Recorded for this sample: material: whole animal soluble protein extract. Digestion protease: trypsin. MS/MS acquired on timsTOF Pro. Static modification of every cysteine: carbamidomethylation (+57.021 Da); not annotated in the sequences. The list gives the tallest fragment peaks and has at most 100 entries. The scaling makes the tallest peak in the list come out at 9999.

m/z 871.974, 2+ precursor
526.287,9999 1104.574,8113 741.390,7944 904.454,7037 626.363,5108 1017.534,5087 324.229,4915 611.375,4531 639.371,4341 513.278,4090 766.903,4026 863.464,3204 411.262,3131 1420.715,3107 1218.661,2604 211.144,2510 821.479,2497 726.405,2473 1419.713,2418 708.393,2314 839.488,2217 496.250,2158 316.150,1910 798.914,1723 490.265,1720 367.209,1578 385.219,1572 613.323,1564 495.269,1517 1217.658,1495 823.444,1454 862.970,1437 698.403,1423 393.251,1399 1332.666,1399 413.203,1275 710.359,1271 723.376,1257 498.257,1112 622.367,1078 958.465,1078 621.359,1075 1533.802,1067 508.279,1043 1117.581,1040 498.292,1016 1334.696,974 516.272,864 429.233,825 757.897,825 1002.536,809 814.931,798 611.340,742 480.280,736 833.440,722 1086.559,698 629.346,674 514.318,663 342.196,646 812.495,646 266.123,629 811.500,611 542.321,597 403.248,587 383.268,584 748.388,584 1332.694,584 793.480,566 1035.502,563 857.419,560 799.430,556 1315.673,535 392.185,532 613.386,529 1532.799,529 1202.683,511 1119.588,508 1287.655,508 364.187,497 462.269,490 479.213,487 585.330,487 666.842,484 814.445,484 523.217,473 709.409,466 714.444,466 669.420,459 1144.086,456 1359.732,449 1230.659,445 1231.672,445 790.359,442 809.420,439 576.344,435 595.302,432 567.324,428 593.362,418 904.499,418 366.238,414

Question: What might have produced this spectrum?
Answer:
  PLISDLSLYDIQHTK [99%]

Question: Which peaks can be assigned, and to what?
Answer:
mz,ion
385.219,y(3)
513.278,y(4)
626.363,y(5)
741.390,y(6)
904.454,y(7)
1017.534,y(8)
1104.574,y(9)
1217.658,y(10)
1332.666,y(11)
666.842,y(11)^2+
1419.713,y(12)
710.359,y(12)^2+
1532.799,y(13)
766.903,y(13)^2+
823.444,y(14)^2+
211.144,b(2)
324.229,b(3)
411.262,b(4)
526.287,b(5)
639.371,b(6)
726.405,b(7)
839.488,b(8)
1117.581,b(10)
1230.659,b(11)
748.388,b(13)^2+
798.914,b(14)^2+
367.209,y(3)-H2O
495.269,y(4)-H2O
496.250,y(4)-NH3
723.376,y(6)-H2O
1086.559,y(9)-H2O
757.897,y(13)-H2O^2+
814.445,y(14)-H2O^2+
814.931,y(14)-NH3^2+
393.251,b(4)-H2O
508.279,b(5)-H2O
621.359,b(6)-H2O
708.393,b(7)-H2O
821.479,b(8)-H2O
383.268,a(4)
498.292,a(5)
611.375,a(6)
862.970,precursor-H2O^2+
863.464,precursor-NH3^2+
266.123,int. QH
316.150,int. ISD
364.187,int. SLY
392.185,int. LYD
429.233,int. LISD
479.213,int. SLYD
1231.672,b(11) isotope
1420.715,y(12) isotope